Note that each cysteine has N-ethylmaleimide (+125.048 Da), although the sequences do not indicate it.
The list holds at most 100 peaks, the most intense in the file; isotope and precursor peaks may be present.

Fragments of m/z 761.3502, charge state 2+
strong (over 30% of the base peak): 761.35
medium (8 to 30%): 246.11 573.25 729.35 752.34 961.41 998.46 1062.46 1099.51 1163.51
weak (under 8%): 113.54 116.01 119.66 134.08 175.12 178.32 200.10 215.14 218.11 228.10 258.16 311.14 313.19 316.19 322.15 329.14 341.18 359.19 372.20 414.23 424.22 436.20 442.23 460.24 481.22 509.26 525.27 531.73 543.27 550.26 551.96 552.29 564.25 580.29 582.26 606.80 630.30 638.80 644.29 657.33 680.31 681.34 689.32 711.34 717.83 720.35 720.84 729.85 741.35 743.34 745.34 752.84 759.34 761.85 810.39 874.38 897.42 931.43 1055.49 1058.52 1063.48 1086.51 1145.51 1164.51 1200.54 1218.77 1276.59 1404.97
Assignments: 175.12 (y_1) | 322.15 (y_2) | 436.20 (y_3) | 573.25 (y_4) | 644.29 (y_5) | 745.34 (y_6) | 874.38 (y_7) | 961.41 (y_8) | 1062.46 (y_9) | 531.73 (y_9 2+) | 1163.51 (y_10) | 582.26 (y_10 2+) | 1276.59 (y_11) | 638.80 (y_11 2+) | 689.32 (y_12 2+) | 717.83 (y_13 2+) | 246.11 (b_3) | 359.19 (b_4) | 460.24 (b_5) | 1086.51 (b_11) | 1200.54 (b_12) | 258.16 (y_2-CH4SO) | 372.20 (y_3-CH4SO) | 509.26 (y_4-CH4SO) | 580.29 (y_5-CH4SO) | 681.34 (y_6-CH4SO) | 897.42 (y_8-CH4SO) | 998.46 (y_9-CH4SO) | 1099.51 (y_10-CH4SO) | 1145.51 (y_10-H2O) | 550.26 (y_10-CH4SO 2+) | 606.80 (y_11-CH4SO 2+) | 680.31 (y_12-H2O 2+) | 228.10 (b_3-H2O) | 341.18 (b_4-H2O) | 442.23 (b_5-H2O) | 543.27 (b_6-H2O) | 759.34 (b_8-H2O) | 931.43 (b_10-H2O) | 218.11 (a_3) | 729.35 (precursor-CH4SO 2+) | 752.34 (precursor-H2O 2+) | 752.84 (precursor-NH3 2+) | 761.35 (precursor 2+) | 215.14 (int. TL) | 316.19 (int. TLT) | 729.85 (precursor-CH4SO 2+ isotope) | 761.85 (precursor 2+ isotope) | 1164.51 (y_10 isotope)
Rank 1: SGTLTTSETAHNM[Oxidation]R, very high, 99%
Modifications: oxidation on M13
Monoisotopic mass: 1520.6889 Da
Precursor mass error: -2.0 ppm
Matched intensity: 87%
Bond coverage: 13 of 13
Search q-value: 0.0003
Order not fixed by the main ion series: none

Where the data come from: Species listed for the study: Yarrowia lipolytica and Rhodotorula toruloides. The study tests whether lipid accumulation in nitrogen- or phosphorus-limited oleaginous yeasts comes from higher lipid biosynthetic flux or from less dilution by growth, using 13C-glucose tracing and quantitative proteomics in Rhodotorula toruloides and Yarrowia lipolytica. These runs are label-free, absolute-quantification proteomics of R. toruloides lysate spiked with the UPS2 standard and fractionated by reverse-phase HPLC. The sample: strain: IFO0880; material: cells; method: label-free data-dependent acquisition, Orbitrap Fusion Lumos. Digestion was done with trypsin. Fragmentation mode: HCD.